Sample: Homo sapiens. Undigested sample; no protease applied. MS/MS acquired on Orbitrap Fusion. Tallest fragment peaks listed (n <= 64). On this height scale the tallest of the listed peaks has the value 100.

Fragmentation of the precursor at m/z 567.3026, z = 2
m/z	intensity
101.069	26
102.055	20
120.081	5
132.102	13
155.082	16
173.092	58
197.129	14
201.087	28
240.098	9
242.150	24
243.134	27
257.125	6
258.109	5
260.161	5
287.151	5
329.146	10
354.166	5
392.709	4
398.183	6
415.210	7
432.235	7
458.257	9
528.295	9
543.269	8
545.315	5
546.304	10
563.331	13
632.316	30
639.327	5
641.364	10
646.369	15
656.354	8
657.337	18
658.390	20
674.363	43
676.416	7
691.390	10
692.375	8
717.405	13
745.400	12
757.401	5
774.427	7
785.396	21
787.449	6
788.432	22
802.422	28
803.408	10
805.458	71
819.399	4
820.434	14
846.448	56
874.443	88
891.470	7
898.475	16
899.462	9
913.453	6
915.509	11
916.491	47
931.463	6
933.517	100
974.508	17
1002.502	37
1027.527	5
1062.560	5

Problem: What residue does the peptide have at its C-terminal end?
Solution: That is leucine or isoleucine (L/I).

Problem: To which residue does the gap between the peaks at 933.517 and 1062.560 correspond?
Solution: The peaks are 129.043 apart, matching glutamate (E) with residue mass 129.043.

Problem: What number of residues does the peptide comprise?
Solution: Number of residues: 9.

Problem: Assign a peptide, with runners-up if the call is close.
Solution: AEQFRLEQI 0.99

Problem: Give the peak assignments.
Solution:
m/z 102.055: Imm-E
m/z 120.081: Imm-F
m/z 132.102: y1
m/z 173.092: a2
m/z 201.087: b2
m/z 240.098: internal EQ-H2O
m/z 242.150: y2-H2O
m/z 243.134: y2-NH3
m/z 258.109: internal EQ
m/z 260.161: y2
m/z 329.146: b3
m/z 432.235: internal QFR
m/z 458.257: y7-H2O²⁺
m/z 546.304: internal FRLE
m/z 632.316: b5
m/z 641.364: y5-NH3
m/z 658.390: y5
m/z 717.405: a6
m/z 745.400: b6
m/z 787.449: y6-H2O
m/z 788.432: y6-NH3
m/z 805.458: y6
m/z 846.448: a7
m/z 874.443: b7
m/z 915.509: y7-H2O
m/z 916.491: y7-NH3
m/z 933.517: y7
m/z 974.508: a8
m/z 1002.502: b8
m/z 1062.560: y8

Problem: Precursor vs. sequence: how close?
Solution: The mass error is +2.6 ppm, as the calculated m/z is 567.3011.